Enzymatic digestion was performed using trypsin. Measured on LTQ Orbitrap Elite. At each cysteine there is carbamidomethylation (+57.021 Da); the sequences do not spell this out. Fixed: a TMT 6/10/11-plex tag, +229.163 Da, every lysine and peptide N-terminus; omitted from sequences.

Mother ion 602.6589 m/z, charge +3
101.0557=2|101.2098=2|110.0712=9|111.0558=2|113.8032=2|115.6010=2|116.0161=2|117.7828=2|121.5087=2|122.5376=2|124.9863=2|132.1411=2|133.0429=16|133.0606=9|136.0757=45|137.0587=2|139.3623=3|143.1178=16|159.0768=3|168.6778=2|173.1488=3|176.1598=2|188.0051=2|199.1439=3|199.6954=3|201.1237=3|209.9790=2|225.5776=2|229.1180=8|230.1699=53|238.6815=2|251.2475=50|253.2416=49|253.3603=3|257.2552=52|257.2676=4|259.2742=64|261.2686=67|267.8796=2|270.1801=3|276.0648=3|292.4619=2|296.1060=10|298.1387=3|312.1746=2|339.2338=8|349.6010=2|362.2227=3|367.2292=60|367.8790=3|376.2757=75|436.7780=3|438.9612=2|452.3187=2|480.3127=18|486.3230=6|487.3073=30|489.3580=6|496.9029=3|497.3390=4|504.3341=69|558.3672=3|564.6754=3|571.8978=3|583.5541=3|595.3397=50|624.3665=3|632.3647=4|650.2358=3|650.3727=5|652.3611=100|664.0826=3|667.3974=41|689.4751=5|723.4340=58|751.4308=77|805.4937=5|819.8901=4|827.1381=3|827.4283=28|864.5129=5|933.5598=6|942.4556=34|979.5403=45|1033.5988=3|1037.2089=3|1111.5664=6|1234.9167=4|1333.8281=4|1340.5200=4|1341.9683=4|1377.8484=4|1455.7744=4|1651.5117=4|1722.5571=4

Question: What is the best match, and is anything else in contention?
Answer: HIDGVLDCYQK
Assignment confidence: 0.99

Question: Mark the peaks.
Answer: 110.0712 = imm H | 133.0429 = imm C(cam) | 136.0757 = imm Y | 201.1237 = internal-ID-CO | 229.1180 = internal-ID | 230.1699 = cleaved tag | 270.1801 = internal-GVL | 276.0648 = internal-DC | 339.2338 = a1 | 367.2292 = b1 | 376.2757 = y1 | 452.3187 = a2 | 480.3127 = b2 | 486.3230 = y2-H2O | 487.3073 = y2-NH3 | 504.3341 = y2 | 595.3397 = b3 | 624.3665 = a4 | 650.3727 = y3-NH3 | 652.3611 = b4 | 667.3974 = y3 | 723.4340 = a5 | 751.4308 = b5 | 827.4283 = y4 | 864.5129 = b6 | 942.4556 = y5 | 979.5403 = b7

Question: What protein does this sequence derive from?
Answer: Adenylate kinase (MGAL_10B092028, A0A8B6H7L7), residues 225 to 235.

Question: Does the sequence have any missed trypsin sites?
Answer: No site was missed.

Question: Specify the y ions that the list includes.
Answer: y1, y2, y3, y4 and y5.